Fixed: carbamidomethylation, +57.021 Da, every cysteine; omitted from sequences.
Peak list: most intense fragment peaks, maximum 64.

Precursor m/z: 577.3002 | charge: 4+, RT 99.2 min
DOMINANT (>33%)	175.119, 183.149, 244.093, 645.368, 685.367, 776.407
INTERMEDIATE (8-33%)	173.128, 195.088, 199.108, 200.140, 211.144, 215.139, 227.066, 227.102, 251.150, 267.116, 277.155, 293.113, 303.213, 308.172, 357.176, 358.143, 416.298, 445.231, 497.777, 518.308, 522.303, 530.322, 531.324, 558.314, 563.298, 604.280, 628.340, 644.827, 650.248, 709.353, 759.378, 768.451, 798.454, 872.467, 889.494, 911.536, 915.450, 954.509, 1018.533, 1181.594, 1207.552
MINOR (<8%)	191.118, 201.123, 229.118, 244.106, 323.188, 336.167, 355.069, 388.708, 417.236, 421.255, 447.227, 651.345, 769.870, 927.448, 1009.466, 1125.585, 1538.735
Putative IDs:
* PIIGHLHPEMYEIMNDIKR	99%
Modified residues: none
Molecular formula: C103H164N28O28S2
Theoretical neutral mass: 2305.1711 Da
Precursor error: +0.2 ppm
Backbone bonds with an ion: 13 of 18
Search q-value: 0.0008
Peak labels: 175.12 = y1, 183.15 = a2, 195.09 = internal-GH, 199.11 = internal-PE-CO, 200.14 = y3-NH3 2+, 201.12 = internal-DI-CO, 211.14 = b2, 227.10 = internal-PE, 229.12 = internal-DI, 251.15 = internal-HL, 293.11 = internal-YE, 303.21 = y2, 308.17 = internal-IGH, 323.19 = y5 2+, 358.14 = internal-PEM, 388.71 = y6 2+, 416.30 = y3, 421.26 = internal-IIGH, 445.23 = internal-GHLH, 497.78 = b9 2+, 518.31 = b5, 531.32 = y4, 563.30 = b10 2+, 628.34 = y5-NH3, 644.83 = b11 2+, 645.37 = y5, 650.25 = internal-PEMYE, 709.35 = b12 2+, 759.38 = y6-NH3, 768.45 = b7, 769.87 = y12 2+, 776.41 = y6, 872.47 = y7-NH3, 889.49 = y7, 1018.53 = y8, 1125.59 = b10, 1181.59 = y9, 1538.74 = y12

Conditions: Taxon: Dicentrarchus labrax. Recorded for this sample: material: liver; time: 85 days of feeding. Digestion protease: trypsin. The data come from Q Exactive.